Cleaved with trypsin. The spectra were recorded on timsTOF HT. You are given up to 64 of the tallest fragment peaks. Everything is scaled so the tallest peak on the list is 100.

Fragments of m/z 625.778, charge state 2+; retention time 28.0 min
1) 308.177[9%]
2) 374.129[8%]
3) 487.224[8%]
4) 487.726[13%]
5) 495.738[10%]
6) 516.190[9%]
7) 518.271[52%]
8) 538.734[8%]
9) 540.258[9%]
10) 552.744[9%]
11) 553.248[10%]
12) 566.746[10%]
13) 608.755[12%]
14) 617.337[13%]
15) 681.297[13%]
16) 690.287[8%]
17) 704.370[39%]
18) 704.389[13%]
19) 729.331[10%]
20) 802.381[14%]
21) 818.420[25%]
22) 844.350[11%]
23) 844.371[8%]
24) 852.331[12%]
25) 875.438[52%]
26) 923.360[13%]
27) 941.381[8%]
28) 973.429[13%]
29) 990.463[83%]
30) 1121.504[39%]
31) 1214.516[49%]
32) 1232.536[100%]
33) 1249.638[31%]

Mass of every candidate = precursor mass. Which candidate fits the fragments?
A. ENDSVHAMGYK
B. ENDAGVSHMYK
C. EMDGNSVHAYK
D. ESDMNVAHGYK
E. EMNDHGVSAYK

Option: C; peptide: EMDGNSVHAYK. Matched fragment ions of the b and y series: 2 for A, 2 for B, 9 for C, 2 for D and 4 for E.

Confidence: 99%
Peak identities: 374.129 internal-DGNS | 487.224 y9-NH3²⁺ | 495.738 y9²⁺ | 518.271 y4 | 552.744 y10-NH3²⁺ | 553.248 y10-NH3²⁺ 13C | 617.337 y5 | 704.370 y6 | 818.420 y7 | 852.331 b8-H2O | 875.438 y8 | 923.360 b9-H2O | 941.381 b9 | 973.429 y9-NH3 | 990.463 y9 | 1121.504 y10